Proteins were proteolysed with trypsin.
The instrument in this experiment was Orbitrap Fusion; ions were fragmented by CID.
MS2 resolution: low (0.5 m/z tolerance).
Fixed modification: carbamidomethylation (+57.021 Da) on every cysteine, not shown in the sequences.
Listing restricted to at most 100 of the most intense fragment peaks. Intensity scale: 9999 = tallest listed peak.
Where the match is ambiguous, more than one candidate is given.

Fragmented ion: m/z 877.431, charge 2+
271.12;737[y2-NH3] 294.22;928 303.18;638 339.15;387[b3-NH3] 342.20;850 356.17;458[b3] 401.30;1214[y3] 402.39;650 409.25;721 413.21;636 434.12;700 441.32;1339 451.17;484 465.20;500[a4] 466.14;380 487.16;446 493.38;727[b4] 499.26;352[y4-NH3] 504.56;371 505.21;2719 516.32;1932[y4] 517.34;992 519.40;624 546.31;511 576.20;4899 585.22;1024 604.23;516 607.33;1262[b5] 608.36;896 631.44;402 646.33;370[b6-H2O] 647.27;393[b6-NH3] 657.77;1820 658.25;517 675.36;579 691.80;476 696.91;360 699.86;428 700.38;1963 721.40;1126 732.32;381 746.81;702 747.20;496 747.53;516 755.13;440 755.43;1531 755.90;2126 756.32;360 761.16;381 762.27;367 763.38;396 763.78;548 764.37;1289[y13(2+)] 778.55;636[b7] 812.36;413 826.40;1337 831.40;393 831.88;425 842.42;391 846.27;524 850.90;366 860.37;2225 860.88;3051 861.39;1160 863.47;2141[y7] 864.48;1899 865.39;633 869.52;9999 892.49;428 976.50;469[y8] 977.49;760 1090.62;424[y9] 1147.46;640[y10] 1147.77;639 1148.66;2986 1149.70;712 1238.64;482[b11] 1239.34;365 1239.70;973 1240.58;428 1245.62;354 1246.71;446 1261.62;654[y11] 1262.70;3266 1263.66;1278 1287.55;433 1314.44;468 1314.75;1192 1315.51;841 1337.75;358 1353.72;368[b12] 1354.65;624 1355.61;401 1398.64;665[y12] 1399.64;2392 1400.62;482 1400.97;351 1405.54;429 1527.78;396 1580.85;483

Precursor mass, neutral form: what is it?
With 1.00728 as the proton mass, (m/z − 1.00728) × 2 = 1752.847 Da.

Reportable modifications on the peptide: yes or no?
Nope.

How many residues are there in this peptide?
15 residues in total.

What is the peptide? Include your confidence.
- NIQHNGNITMDDIIR - firm

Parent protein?
60S ribosomal protein L12 (AB1Y20_010517, A0AB34IRQ7), residues 97 to 111.

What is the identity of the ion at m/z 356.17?
The ion observed at m/z 356.17 is b3. It represents the first 3 residues (NIQ), charge 1+.

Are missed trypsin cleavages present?
None were missed.

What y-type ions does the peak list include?
y3, y4, y7, y8, y9, y10, y11, y12 and y13.